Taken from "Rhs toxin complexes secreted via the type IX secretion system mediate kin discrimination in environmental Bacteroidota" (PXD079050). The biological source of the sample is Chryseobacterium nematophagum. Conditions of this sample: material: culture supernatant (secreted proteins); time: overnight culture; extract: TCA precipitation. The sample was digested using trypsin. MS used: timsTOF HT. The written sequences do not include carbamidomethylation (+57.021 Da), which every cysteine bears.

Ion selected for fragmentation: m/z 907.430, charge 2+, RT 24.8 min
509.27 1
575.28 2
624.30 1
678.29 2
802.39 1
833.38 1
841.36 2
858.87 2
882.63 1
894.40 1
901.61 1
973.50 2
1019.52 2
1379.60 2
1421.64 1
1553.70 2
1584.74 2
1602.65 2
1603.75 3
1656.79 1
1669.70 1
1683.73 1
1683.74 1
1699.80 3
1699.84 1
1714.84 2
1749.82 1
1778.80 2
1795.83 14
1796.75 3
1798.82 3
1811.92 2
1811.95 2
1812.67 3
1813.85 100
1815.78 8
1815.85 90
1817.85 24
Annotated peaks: y5 575.28, y9 973.50, y15 1699.80, b6 678.29, b7 +Y 841.36, b14 1553.70, y14-H2O 1584.74, precursor 1813.85
Shortlist: {"NPTNNHYGIIDANENK": "90%"}
Modifications: none | Chemical formula: C76H116N24O28 | Theoretical neutral mass: 1812.8391 Da | Share of listed intensity explained: 39% | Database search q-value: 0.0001 | Organism: Chryseobacterium nematophagum